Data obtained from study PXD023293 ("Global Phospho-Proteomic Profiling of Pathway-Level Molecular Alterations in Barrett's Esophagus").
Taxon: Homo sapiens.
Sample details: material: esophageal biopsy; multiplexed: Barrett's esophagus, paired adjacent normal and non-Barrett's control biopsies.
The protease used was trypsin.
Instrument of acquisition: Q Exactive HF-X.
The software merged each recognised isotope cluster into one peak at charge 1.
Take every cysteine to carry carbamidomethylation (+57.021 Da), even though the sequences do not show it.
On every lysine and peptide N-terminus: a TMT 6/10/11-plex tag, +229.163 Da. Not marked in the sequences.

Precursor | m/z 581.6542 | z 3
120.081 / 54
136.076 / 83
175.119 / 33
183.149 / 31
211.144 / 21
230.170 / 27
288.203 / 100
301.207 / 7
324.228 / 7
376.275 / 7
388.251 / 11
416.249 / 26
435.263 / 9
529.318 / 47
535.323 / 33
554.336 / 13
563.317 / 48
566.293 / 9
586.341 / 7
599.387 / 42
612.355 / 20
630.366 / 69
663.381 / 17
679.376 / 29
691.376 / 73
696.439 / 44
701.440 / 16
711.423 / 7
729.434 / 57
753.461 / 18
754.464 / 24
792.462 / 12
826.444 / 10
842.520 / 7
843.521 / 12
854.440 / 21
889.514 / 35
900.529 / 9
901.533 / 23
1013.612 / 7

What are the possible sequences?
WFQYPIIYDIR 99%

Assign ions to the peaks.
175.119: y(1)
288.203: y(2)
566.293: y(4)
679.376: y(5)
792.462: y(6)
889.514: y(7)
416.249: b(1)
563.317: b(2)
691.376: b(3)
854.440: b(4)
388.251: a(1)
535.323: a(2)
663.381: a(3)
826.444: a(4)
183.149: int(PI-CO)
211.144: int(PI)
324.228: int(PII)
120.081: Imm-F
136.076: Imm-Y
230.170: whole tag

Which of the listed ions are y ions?
y1, y2, y4, y5, y6 and y7.

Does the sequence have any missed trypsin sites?
The peptide contains none.

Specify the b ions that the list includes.
b1, b2, b3 and b4.